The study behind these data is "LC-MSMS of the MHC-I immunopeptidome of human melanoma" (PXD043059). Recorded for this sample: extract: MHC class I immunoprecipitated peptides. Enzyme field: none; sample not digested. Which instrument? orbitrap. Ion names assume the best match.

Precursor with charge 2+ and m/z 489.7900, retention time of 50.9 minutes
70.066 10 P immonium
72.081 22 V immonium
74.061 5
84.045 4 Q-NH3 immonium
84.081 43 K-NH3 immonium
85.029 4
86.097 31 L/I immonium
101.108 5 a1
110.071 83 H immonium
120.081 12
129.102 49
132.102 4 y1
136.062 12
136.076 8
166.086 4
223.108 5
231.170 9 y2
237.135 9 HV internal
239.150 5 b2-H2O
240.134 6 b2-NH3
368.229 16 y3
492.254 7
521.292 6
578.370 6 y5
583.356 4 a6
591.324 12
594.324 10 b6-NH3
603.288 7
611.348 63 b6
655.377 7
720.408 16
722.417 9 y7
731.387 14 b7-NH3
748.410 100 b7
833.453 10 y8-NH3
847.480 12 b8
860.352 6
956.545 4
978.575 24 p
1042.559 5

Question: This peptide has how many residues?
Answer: A total of 9 residues.

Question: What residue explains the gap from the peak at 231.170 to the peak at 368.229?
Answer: Spacing 137.059 -> histidine (H), residue mass 137.059.

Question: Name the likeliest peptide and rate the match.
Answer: KQGSPIHVL
Probability: 99%

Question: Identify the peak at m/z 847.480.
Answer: The peak at m/z 847.480 belongs to b8, i.e. the first 8 residues (KQGSPIHV), charge 1+.

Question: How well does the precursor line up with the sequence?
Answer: Calculated m/z: 489.7902; error: -0.4 ppm.

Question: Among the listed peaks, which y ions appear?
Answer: y1, y2, y3, y5 and y7.

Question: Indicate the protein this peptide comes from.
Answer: Angio-associated migratory cell protein (AAMP, Q13685), residues 245 to 253.